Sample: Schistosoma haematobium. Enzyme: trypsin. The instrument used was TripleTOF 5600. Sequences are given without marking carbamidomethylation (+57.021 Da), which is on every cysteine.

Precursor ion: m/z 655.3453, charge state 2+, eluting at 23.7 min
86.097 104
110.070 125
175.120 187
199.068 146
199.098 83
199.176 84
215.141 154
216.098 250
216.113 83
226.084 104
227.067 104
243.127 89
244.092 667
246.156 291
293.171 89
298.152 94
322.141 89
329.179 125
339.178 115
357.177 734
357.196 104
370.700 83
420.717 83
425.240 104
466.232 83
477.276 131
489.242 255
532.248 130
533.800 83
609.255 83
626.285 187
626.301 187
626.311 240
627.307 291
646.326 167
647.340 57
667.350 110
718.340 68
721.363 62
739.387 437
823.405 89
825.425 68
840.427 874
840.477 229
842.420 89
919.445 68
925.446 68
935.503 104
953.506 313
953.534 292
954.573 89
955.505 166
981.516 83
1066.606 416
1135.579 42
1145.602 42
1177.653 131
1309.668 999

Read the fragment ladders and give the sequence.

In neutral form, the 2+ precursor at m/z 655.3453 has a mass of 1308.676 Da.

y ions, from the C-terminus, starting at water plus a proton (19.018):
y1 175.120: +156.102 = R
y2 246.156: +71.036 = A
y4 489.242: +243.086 = a gap consistent with D + Q, or E + N, or G + W
y5 626.301: +137.059 = H
y6 739.387: +113.086 = L/I
y7 840.427: +101.040 = T
y8 953.506: +113.079 = L/I
y9 1066.606: +113.100 = L/I
The gap from the last y ion to the whole peptide (MH+) is 243.08, which corresponds to a gap consistent with D + Q, or E + N

The b series is read from the N-terminus and starts from a proton (1.007):
b2 244.092: +243.085 = a gap consistent with D + Q, or E + N, or G + W
b3 357.177: +113.085 = L/I
b 935.503: +578.326 = an unresolved gap
b 1135.579: +200.076 = a gap consistent with A + E
What is left from the last b ion to MH+ less water: 156.09 = R

From b 935.503, y 489.242 and the neutral mass: 114.05 = N
From b 935.503, y 246.156 and the neutral mass: 129.03 = E

Reading, N- to C-terminus: [gap 243.085]LLTLHNEAR (unresolved stretches are given as masses). I and L are not distinguished.

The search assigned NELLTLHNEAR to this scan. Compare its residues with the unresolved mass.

NE accounts for the 243.085 gap (calc. 243.086).
Its calculated mass is 1308.679 Da, and the precursor gives 1308.676.

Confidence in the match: near certain
Peak labels:
- imm(L/I), 86.10
- imm(H), 110.07
- y1, 175.12
- int. LT, 215.14
- a2, 216.10
- b2-H2O, 226.08
- b2-NH3, 227.07
- b2, 244.09
- y2, 246.16
- a3, 329.18
- b3, 357.18
- y7++, 420.72
- y4, 489.24
- y9++, 533.80
- y5, 626.30
- y6-H2O, 721.36
- y6, 739.39
- y7-NH3, 823.41
- y7, 840.43
- b8, 935.50
- y8, 953.51
- y9, 1066.61
- b10, 1135.58
- y10-H2O, 1177.65